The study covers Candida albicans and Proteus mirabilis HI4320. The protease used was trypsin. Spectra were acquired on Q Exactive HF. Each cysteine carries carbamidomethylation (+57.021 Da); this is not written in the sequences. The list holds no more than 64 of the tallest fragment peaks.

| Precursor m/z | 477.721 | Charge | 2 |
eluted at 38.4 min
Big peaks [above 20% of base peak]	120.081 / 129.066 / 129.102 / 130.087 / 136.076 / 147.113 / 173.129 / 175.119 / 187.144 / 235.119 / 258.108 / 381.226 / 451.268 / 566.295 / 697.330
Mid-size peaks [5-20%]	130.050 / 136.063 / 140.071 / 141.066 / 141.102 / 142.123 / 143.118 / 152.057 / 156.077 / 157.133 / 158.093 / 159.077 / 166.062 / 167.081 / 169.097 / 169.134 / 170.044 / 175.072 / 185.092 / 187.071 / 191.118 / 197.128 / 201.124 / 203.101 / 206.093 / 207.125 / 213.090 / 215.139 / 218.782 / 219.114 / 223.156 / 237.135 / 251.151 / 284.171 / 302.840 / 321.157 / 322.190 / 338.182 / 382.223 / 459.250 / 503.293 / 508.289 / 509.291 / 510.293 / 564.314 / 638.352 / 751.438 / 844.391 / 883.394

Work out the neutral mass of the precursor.
M = (m/z − 1.00728) × 2 = 953.427 Da.

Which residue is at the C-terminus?
R = arginine.

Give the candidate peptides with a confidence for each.
AGEMDLYR
How sure: 0.99

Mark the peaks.
175.119 [y1], 338.182 [y2], 451.268 [y3], 566.295 [y4], 697.330 [y5], 883.394 [y7], 129.066 [b2], 258.108 [b3], 158.093 [y1-NH3], 321.157 [y2-NH3], 136.076 [imm(Y)]

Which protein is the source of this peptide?
ATP-dependent RNA helicase DeaD (deaD, B4F2C5, Proteus mirabilis), residues 478 to 485.

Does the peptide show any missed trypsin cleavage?
The peptide contains none.